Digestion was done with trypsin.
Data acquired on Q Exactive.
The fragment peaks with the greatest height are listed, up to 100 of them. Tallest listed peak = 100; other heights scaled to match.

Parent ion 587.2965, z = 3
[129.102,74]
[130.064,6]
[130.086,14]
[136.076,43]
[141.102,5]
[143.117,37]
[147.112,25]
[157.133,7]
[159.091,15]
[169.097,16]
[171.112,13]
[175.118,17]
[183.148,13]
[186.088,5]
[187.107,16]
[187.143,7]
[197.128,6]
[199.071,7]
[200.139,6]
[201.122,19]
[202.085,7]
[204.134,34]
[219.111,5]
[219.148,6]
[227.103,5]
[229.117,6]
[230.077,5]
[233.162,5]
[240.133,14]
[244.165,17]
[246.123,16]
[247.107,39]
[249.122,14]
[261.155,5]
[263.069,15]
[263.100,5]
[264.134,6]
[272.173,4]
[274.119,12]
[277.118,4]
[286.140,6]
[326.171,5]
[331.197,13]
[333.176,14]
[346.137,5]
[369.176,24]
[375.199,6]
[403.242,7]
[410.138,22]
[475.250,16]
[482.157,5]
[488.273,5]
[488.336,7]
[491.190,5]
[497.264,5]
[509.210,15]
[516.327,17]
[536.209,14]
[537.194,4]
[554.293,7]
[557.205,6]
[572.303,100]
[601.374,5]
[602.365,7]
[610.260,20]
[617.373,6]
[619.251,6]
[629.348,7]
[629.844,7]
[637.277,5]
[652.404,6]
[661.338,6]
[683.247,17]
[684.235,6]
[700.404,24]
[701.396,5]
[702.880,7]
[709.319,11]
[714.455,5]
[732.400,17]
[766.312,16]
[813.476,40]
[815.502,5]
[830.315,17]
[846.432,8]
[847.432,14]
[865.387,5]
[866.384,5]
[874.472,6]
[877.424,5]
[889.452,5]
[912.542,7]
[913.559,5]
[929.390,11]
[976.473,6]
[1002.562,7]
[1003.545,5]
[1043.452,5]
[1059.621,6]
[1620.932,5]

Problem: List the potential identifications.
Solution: QYFDM[+15.9949]FVLKPAAEGK
Confidence: 0.99

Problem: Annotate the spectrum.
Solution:
ion	m/z
y6	572.30
y1-H2O	129.10
imm Y	136.08
y8	813.48
y2	204.13
y1	147.11
internal PAAE	369.18
y7	700.40
internal FDM[+15.9949]	410.14
b6-H2O	830.32
b5-H2O	683.25
y2-NH3	187.11
y5	475.25
y1-NH3	130.09
internal PAA	240.13
b4-H2O	536.21
y3	333.18
b2-H2O	274.12
b7-H2O	929.39
y12-CH4SO 2+ isotope	629.84
y9	912.54
y6-H2O	554.29
y12-CH4SO 2+	629.35
y10	1059.62
a2	264.13
internal FDM[+15.9949]F	557.21
b5-NH3	684.24
y12 2+	661.34
b8-NH3	1043.45
b4-NH3	537.19

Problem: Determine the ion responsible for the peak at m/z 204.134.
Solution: That's y2 at m/z 204.134, in other words the last 2 residues (GK), charge 1+.